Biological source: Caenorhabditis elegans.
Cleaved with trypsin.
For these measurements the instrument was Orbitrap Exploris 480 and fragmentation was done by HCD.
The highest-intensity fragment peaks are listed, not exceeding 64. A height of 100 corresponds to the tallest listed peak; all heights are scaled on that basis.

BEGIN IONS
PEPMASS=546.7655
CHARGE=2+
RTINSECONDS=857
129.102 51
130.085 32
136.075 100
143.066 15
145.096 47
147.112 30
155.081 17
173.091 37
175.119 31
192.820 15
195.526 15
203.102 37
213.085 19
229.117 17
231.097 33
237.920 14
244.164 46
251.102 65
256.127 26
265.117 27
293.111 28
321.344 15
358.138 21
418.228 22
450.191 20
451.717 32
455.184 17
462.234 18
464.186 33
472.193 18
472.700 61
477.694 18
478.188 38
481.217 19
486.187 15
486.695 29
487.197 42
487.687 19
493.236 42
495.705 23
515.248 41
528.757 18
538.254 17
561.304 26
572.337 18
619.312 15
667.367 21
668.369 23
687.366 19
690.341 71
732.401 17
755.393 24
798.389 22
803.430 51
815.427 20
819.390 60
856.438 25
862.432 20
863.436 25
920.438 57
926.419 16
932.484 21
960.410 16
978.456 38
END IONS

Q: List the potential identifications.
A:
1) ATTEEVM[+15.9949]APK (very strong, 99%)

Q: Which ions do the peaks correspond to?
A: 147.112 [y1] | 244.164 [y2] | 462.234 [y4] | 561.304 [y5] | 690.341 [y6] | 819.390 [y7] | 920.438 [y8] | 173.091 [b2] | 129.102 [y1-H2O] | 130.085 [y1-NH3] | 755.393 [y7-CH4SO] | 856.438 [y8-CH4SO] | 451.717 [y8-H2O(2+)] | 155.081 [b2-H2O] | 256.127 [b3-H2O] | 145.096 [a2] | 538.254 [precursor-NH3(2+)]

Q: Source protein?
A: Phosphatidylinositol-binding clathrin assembly protein unc-11 (unc-11, Q9XZI6), residues 44 to 53.